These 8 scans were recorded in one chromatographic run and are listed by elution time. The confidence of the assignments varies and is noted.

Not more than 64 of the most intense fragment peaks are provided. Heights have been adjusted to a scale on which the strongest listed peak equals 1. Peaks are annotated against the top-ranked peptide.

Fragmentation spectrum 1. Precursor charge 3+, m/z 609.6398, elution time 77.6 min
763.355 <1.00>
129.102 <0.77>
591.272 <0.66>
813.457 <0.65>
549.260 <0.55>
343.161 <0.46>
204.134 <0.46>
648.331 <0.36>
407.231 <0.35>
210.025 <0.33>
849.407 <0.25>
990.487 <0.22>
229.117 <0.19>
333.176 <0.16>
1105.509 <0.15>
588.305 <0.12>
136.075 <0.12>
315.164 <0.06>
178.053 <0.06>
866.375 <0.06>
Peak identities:
136.075: immonium Y
315.164: int KDA
343.161: b7-H2O++
407.231: y7++
588.305: y5+
813.457: y7+
849.407: y15++
866.375: b8+
Best candidate: KSEASEAYFPKDAVQR via the M+1 peak
Confidence in the match: 0.90
Backbone bonds with an ion: 4 of 15 | Taxon: Pseudomonas putida | Neutral mass: 1825.898 Da (M+1 peak) | Order not fixed by the main ion series: S2-Y8, P10-K11, D12-R16

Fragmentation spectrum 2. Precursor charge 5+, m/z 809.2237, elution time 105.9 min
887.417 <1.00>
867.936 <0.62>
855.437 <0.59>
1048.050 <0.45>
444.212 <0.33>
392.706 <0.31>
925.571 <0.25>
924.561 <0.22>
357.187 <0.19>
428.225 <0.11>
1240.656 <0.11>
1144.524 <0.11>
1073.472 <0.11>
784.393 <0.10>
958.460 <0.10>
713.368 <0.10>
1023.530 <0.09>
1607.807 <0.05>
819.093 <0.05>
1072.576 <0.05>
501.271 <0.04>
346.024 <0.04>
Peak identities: none
Best candidate: no reliable match
Neutral mass: 4041.082 Da

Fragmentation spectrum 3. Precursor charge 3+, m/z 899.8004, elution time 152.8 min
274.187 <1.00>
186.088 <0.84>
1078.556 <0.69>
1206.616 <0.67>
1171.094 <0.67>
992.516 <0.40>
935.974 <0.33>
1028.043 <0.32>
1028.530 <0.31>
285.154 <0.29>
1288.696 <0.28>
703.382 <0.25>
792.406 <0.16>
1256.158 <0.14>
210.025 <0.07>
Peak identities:
186.088: b2+
274.187: y2+
285.154: b3+
792.406: y15++
935.974: y18++
992.516: y19++
1028.043: y20++
1078.556: y21++
1171.094: y23++
1206.616: y24++
1256.158: y25++
Best candidate: GQVAGQTALSTVGQAGAGLTYRGYDVR via the M+1 peak
Confidence in the match: 0.90
Backbone bonds with an ion: 9 of 26 | Taxon: Pseudomonas putida | Neutral mass: 2696.379 Da (M+1 peak) | Order not fixed by the main ion series: G1-Q2, G5-Q6, S10-V12, G13-D25, V26-R27

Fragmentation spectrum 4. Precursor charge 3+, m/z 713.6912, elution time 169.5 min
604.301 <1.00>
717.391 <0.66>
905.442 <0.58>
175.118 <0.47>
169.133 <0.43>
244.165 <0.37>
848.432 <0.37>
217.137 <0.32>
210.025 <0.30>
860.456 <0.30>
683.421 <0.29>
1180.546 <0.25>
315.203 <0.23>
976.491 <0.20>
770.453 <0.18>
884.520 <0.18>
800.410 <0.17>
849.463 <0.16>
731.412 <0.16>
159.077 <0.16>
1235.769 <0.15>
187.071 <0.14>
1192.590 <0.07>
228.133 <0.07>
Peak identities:
159.077: a2+
175.118: y1+
187.071: b2+
228.133: int VQ
604.301: y5+
717.391: y6+
731.412: b7+
848.432: y7+
905.442: y8+
976.491: y9+
Best candidate: DAGFKIVQSSEAGMLSQVDR via the M+1 peak
Confidence in the match: 0.60
Other candidates: DAGFKLVQSSEAGMLSQVDR via the M+1 peak (confidence 0.25)
Neutral mass: 2138.052 Da (M+1 peak)

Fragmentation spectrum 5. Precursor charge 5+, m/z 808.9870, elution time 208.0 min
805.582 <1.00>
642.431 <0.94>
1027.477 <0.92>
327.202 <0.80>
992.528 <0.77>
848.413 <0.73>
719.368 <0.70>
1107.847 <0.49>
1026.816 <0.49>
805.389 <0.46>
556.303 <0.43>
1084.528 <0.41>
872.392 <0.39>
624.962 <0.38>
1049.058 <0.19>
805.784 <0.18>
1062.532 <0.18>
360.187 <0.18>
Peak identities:
360.187: y5++
556.303: y4+
624.962: y15+++
719.368: y5+
848.413: y6+
872.392: b8+
1026.816: b26+++
Best candidate: TRPEMADAFENLFRPYVEPSRQEPGC[Carbamidomethyl]IEYHMLR via the M+2 peak
Confidence in the match: 0.55
Neutral mass: 4039.899 Da (M+2 peak)

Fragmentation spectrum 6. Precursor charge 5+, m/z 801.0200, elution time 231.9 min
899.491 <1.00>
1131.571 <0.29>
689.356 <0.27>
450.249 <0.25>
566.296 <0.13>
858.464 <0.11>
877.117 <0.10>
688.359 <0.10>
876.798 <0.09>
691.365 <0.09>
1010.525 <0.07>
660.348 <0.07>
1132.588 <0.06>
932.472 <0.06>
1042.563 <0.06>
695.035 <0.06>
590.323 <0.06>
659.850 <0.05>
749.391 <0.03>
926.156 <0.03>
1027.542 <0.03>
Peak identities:
450.249: y8++
688.359: b13++
689.356: y6+
858.464: b16++
899.491: y8+
1010.525: y9-NH3+
1027.542: y9+
Best candidate: FAAHSAVVDLQHVLNLSESKPLAM[Oxidation]SFYQPLTQVGER via the M+2 peak
Confidence in the match: 0.60
Neutral mass: 4000.064 Da (M+2 peak)

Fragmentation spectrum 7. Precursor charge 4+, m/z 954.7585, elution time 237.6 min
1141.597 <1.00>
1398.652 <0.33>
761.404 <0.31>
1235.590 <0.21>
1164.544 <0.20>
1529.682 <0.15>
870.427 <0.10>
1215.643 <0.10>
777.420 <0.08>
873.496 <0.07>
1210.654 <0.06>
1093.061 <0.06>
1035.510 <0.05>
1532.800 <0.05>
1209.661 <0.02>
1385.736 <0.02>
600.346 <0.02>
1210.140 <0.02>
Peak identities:
761.404: y21+++
873.496: b9+
1093.061: y20++
1141.597: y21++
1209.661: y10+
1385.736: b14+
1532.800: b15+
Best candidate: ANIPGLHGLPSISQFPGGASNLTYLVSYPGRDFVLR via the M+2 peak
Confidence in the match: 0.60
Neutral mass: 3815.005 Da (M+2 peak)

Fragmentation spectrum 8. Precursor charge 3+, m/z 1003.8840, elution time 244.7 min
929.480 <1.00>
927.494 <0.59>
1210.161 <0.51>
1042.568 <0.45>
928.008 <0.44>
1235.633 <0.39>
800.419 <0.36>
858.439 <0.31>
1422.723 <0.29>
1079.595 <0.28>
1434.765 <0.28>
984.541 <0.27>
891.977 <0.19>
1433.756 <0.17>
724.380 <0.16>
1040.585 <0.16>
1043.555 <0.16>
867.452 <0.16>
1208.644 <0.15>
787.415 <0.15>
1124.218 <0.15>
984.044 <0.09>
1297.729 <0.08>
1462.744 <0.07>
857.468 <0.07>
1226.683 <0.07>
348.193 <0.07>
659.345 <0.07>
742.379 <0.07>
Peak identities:
348.193: b3+
659.345: y7+
787.415: y8+
858.439: y9+
891.977: b16++
927.494: b17++
929.480: y10+
984.044: b18++
984.541: b18++ isotope
1040.585: b19++
1042.568: y11+
1210.161: y24++
1226.683: y13+
1297.729: y14+
Best candidate: ALYLEPQHPEALVHLAALLAAQGDLAGAR via the M+1 peak
Confidence in the match: 0.90
Backbone bonds with an ion: 10 of 28 | Taxon: Pseudomonas putida | Neutral mass: 3008.630 Da (M+1 peak) | Order not fixed by the main ion series: A1-Y3, L4-E5, P6-L15, G23-R29

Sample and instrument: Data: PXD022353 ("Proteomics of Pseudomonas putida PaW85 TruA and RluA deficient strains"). The sample comes from Pseudomonas putida KT2440. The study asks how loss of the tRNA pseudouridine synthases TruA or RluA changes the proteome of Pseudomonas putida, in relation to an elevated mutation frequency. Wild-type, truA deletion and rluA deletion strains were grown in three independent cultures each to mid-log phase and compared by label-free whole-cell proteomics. Conditions of this sample: strain: PaW85 (KT2440 isogenic); material: whole cells; genotype: truA deletion; medium: M9 glucose + casamino acids; time: mid-log phase. Enzyme used for proteolysis: trypsin. Instrument of acquisition: LTQ Orbitrap XL.